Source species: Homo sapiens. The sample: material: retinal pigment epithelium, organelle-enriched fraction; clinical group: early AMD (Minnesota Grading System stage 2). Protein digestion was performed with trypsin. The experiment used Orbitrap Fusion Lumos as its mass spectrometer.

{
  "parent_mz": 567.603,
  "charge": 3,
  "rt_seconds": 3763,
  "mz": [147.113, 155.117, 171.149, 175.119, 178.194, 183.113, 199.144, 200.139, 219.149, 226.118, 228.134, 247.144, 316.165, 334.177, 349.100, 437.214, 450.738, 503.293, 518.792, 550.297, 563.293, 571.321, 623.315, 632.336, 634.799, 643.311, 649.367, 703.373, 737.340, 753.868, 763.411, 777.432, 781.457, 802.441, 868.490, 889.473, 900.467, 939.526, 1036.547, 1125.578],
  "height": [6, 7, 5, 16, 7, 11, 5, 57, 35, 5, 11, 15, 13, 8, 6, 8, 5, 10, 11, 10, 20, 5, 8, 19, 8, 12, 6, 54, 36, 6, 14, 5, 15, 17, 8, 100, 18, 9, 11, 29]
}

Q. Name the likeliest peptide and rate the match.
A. NLGMC(+57.02)PQHNVLFDR, probability 99%

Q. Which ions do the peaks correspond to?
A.
a(2)	200.14
y(12)^2+	737.34
y(9)	1125.58
y(9)^2+	563.29
y(5)-NH3	632.34
y(7)	900.47
y(1)	175.12
y(6)	763.41
y(10)^2+	643.31
b(2)	228.13
y(4)	550.30
y(10)-NH3^2+	634.80
y(3)	437.21
y(5)	649.37
int GMC(+57.02)	349.10
int PQ	226.12
y(7)^2+	450.74

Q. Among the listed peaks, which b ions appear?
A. b2.

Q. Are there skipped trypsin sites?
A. Count: 0.